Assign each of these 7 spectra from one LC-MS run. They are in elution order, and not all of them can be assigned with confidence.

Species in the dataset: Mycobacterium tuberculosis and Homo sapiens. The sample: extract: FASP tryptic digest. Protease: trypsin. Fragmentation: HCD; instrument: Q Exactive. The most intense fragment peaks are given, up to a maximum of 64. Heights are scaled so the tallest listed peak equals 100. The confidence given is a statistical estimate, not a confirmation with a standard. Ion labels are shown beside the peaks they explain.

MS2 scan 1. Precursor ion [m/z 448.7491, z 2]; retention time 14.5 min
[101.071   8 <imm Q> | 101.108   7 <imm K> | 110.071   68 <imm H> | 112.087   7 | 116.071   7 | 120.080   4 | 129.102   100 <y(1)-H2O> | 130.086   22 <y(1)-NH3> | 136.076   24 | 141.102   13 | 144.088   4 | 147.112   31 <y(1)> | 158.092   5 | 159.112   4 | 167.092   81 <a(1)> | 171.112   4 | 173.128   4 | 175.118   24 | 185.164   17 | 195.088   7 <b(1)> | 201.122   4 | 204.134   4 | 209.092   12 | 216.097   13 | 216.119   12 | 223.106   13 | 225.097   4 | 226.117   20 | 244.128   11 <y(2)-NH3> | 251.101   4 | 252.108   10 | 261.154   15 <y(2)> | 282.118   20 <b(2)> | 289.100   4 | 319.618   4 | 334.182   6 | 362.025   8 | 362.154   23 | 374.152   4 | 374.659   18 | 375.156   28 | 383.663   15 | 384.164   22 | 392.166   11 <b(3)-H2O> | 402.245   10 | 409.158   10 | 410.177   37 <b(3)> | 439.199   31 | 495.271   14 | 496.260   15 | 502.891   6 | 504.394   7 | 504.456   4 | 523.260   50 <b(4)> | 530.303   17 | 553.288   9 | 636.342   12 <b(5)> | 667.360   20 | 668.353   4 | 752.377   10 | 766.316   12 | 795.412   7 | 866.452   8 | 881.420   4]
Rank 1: (+57.02)-HSQIINK
Probability: 60%
Also possible: H(+57.02)SQIINK, 30%

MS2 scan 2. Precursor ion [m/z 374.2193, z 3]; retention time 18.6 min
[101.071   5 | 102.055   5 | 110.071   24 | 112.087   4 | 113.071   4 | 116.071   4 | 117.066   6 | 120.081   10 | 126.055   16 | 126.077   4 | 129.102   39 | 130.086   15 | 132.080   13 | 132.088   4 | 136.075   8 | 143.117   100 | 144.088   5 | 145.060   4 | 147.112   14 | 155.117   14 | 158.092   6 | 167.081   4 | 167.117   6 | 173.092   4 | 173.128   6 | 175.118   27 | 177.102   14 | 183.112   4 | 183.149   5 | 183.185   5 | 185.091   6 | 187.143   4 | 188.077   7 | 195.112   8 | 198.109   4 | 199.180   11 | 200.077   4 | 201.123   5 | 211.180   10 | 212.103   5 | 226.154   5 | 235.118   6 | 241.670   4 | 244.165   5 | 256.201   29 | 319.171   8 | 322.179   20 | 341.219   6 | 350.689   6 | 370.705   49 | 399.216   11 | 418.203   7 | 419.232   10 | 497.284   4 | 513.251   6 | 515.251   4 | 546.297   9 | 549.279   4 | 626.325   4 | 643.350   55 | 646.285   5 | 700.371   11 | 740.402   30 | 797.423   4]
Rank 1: unknown

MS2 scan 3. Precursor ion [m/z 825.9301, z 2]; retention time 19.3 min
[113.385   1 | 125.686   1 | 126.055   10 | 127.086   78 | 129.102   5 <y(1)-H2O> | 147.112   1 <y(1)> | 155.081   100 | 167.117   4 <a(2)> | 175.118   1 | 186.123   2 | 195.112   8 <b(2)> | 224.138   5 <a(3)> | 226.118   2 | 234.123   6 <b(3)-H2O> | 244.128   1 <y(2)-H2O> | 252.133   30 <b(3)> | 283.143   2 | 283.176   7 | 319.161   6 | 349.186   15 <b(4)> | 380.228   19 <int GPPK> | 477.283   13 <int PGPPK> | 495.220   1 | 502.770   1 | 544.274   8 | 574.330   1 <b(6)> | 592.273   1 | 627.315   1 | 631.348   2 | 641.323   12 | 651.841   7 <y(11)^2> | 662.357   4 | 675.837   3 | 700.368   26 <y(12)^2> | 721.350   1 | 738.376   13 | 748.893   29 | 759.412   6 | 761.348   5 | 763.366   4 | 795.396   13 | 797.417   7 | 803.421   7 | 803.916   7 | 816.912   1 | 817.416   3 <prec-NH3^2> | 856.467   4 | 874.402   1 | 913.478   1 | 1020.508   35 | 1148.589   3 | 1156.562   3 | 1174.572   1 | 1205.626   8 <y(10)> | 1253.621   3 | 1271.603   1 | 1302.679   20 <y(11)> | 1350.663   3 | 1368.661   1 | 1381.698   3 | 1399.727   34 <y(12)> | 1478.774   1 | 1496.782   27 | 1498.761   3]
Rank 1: PPGPPKDLHHVDVDK
Probability: 80%
Also possible: other, 20%

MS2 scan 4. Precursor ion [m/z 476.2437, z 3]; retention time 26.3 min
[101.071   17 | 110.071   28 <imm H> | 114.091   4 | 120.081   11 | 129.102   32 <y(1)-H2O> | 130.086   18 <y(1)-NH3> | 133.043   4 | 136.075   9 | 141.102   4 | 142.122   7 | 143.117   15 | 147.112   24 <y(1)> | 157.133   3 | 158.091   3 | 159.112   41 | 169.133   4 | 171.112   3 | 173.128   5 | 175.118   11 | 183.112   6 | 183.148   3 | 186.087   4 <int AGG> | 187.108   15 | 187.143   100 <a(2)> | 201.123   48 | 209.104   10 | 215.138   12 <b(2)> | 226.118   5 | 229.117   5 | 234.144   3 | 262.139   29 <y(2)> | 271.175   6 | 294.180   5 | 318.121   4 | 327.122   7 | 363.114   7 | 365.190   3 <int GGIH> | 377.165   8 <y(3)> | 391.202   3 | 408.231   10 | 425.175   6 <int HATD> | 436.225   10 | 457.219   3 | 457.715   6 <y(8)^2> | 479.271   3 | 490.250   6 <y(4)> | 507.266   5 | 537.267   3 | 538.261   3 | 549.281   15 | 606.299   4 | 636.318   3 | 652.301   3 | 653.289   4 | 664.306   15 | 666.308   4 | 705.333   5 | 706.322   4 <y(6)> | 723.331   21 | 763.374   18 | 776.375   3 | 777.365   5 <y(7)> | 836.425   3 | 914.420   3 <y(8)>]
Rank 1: TLAGGIHATDLN(+0.98)DK
Probability: 99%

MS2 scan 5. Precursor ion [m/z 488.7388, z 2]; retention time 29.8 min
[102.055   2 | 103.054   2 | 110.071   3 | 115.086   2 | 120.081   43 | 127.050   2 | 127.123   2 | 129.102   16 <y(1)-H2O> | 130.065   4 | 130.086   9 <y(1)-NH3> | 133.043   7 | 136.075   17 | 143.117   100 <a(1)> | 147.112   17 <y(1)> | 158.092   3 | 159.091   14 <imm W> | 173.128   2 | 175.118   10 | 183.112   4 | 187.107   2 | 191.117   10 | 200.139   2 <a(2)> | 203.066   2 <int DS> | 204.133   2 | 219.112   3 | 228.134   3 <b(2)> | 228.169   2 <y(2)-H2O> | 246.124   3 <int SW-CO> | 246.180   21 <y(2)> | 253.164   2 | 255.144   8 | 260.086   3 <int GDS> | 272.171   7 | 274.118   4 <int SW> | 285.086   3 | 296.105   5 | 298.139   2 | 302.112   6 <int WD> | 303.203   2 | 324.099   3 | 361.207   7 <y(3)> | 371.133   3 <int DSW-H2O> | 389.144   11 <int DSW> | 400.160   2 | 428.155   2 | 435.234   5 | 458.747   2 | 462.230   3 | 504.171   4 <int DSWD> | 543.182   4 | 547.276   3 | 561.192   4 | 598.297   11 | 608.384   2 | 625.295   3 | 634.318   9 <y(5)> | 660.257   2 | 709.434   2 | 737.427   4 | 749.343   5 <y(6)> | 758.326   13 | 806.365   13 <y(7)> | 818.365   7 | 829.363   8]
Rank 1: (+57.02)-LGDSWDVK
Probability: 90%

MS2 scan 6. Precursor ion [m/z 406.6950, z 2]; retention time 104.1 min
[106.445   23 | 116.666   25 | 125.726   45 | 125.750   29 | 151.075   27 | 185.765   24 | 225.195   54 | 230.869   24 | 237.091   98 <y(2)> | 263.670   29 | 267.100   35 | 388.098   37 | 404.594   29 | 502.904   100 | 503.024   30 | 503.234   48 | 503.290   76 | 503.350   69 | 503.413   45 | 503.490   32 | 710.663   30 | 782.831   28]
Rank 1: LGIYEAM(+15.99)
Probability: 35%
Also possible: other, 65%

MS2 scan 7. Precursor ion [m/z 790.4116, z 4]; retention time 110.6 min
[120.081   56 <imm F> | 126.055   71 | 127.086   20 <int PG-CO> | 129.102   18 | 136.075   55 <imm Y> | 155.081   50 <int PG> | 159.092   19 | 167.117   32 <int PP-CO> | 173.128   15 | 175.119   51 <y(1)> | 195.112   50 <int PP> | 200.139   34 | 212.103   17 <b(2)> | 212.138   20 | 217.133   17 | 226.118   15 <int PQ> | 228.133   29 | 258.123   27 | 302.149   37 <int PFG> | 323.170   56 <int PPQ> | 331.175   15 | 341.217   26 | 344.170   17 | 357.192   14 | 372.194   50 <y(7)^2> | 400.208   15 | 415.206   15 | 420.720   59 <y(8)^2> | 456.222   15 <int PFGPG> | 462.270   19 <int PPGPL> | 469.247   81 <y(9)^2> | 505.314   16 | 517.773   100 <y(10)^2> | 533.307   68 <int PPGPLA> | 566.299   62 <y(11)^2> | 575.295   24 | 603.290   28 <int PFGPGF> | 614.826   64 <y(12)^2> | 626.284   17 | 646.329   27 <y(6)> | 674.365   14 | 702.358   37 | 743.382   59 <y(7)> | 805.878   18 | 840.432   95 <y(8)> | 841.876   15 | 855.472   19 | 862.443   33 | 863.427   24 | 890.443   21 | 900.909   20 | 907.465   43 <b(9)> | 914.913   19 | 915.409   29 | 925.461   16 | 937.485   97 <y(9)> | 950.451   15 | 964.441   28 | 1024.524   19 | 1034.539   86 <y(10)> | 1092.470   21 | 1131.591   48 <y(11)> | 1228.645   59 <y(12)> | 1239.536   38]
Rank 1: (+57.02)-GPYPPGPLAPPQPFGPGFVPPPPPPPYGPGR
Probability: 35%
Also possible: other, 65%